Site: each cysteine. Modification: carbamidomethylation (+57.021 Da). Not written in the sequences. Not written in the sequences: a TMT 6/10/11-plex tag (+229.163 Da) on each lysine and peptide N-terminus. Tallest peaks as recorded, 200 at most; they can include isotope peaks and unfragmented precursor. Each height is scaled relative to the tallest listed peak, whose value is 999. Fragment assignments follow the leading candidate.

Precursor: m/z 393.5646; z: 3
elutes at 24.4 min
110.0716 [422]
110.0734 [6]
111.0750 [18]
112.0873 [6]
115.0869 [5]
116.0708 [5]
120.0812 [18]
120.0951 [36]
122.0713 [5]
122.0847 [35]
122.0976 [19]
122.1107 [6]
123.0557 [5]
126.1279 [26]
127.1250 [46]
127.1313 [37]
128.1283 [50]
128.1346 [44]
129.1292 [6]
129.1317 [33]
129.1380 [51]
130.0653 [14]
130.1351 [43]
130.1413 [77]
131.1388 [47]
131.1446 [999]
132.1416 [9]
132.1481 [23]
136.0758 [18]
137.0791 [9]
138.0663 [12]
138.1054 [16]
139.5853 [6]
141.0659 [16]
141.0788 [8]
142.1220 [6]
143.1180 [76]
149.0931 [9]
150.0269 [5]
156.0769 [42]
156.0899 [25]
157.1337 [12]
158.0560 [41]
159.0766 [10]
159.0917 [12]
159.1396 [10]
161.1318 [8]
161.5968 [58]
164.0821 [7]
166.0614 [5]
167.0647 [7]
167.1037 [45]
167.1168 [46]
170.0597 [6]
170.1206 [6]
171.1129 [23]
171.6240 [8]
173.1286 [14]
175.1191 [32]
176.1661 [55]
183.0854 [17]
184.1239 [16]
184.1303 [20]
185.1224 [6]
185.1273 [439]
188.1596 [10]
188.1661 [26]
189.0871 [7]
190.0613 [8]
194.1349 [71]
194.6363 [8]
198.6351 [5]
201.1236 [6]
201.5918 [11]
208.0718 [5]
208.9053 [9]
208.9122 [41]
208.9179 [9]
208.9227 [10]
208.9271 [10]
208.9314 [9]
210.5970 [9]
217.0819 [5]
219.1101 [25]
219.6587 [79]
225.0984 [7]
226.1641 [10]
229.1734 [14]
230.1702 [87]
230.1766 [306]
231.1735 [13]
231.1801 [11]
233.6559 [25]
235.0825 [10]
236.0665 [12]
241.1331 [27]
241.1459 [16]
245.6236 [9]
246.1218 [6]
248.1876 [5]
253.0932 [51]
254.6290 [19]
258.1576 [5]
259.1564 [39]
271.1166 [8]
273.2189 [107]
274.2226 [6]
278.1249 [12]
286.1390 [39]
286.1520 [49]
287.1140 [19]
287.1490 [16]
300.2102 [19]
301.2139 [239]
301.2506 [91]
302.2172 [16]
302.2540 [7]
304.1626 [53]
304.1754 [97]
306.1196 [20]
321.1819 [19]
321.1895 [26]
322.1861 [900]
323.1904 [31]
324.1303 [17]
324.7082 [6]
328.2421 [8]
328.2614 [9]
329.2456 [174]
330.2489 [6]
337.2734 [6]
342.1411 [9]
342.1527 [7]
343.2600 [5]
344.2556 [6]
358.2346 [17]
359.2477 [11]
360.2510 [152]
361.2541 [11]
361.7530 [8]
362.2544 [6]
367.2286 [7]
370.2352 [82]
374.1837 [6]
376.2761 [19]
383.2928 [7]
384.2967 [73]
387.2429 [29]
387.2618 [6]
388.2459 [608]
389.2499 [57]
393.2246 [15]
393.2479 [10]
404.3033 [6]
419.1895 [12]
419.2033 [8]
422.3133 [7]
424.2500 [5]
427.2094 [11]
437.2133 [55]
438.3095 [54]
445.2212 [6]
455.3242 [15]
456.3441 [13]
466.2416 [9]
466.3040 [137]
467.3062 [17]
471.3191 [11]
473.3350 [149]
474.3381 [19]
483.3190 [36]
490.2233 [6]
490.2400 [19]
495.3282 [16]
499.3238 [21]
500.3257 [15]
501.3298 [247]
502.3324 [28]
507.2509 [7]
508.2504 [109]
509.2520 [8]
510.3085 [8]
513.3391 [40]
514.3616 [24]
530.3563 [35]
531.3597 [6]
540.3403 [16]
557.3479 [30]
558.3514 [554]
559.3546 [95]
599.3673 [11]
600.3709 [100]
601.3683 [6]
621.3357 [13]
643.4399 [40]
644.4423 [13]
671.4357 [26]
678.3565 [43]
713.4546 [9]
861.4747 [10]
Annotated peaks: 175.12 is y1; 322.19 is y2; 161.60 is y2^2+; 437.21 is y3; 219.11 is y3^2+; 508.25 is y4; 254.63 is y4^2+; 621.34 is y5; 358.23 is b1; 471.32 is b2; 558.35 is b3; 671.44 is b4; 304.18 is y2-18; 419.20 is y3-18; 210.60 is y3-17^2+; 490.24 is y4-18; 245.62 is y4-18^2+; 540.34 is b3-18; 530.36 is a3; 112.09 is imm. R-17; 120.08 is imm. F; 230.17 is intact tag; 126.13 is tag reporter; 127.13 is tag reporter; 127.13 is tag reporter; 128.13 is tag reporter; 128.13 is tag reporter; 129.13 is tag reporter; 129.13 is tag reporter; 129.14 is tag reporter; 130.14 is tag reporter; 130.14 is tag reporter; 131.14 is tag reporter; 131.14 is tag reporter; 132.14 is tag reporter M+1; 132.15 is tag reporter M+1; 231.17 is intact tag M+1; 323.19 is y2 M+1; 509.25 is y4 M+1; 531.36 is a3 M+1; 559.35 is b3 M+1
Proposed peptide: QLSLADFR
Assignment confidence: good, 95%
Elemental formula: C50[13C]4H88N13[15N]O15; Calculated mass: 1177.6658 Da; Error: +5.2 ppm; Explained intensity: 39%; Backbone bonds with an ion: 7 of 7; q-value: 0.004; Taxon: Homo sapiens; Peptide ends: one end was not made by the enzyme

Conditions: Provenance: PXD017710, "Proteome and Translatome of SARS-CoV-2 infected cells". The material is from Homo sapiens. Experimental condition: run type: fraction series; material: cells; fraction: 7. Enzymatic digestion was performed using trypsin. The spectra come from Q Exactive HF, and fragmentation was by HCD.